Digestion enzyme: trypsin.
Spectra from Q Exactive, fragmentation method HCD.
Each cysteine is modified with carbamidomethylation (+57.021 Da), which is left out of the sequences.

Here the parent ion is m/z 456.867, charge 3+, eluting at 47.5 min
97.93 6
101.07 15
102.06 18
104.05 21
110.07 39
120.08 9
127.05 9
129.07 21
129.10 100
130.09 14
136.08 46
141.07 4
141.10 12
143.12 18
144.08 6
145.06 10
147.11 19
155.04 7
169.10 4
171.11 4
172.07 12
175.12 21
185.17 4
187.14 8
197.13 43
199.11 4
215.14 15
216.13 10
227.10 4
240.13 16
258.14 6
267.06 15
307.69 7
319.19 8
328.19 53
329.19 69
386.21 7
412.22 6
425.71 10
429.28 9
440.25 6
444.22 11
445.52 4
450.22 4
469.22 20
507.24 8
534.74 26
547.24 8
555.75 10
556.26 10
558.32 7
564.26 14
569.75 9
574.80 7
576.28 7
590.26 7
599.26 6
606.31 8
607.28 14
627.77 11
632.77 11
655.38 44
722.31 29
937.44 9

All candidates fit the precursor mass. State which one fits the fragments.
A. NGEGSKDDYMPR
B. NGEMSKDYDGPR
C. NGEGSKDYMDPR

Option B.

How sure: 99%
Fragment ions: y1 = 175.12 | y3 = 329.19 | y4 = 444.22 | y5 = 607.28 | y6 = 722.31 | y7^2 = 425.71 | y8 = 937.44 | y8^2 = 469.22 | y9^2 = 534.74 | y10^2 = 599.26 | y11^2 = 627.77 | b2 = 172.07 | y5-NH3 = 590.26 | b2-NH3 = 155.04 | a2 = 144.08 | Imm-E = 102.06 | Imm-M = 104.05 | Imm-Y = 136.08